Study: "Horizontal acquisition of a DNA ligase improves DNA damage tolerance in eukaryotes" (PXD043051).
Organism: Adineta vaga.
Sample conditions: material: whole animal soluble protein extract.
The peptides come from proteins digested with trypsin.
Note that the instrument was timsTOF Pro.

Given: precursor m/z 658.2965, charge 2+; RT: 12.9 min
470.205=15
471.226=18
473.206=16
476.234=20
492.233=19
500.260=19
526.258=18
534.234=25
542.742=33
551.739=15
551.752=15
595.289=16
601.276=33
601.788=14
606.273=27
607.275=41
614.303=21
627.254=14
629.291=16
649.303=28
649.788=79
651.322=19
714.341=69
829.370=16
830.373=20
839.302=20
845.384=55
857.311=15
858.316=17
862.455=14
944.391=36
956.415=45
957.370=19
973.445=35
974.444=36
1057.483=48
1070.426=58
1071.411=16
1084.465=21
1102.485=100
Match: NVEQMTHDDVK (90%)
Molecular formula: C53H86N16O21S
Monoisotopic mass: 1314.5874 Da
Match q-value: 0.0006
Observed mass: 1314.578 Da
Residues whose order the peaks leave open: T6-H7, V10-K11
What each peak is:
1102.485 → y9
649.788 → precursor-NH3 2+
714.341 → y6
1070.426 → b9
845.384 → y7
956.415 → y8-NH3
974.444 → y8 13C
973.445 → y8
542.742 → y9-H2O 2+
601.276 → y10 2+
649.303 → precursor-H2O 2+
1084.465 → y9-H2O
476.234 → y4
471.226 → b4
595.289 → y5-H2O
551.739 → y9 2+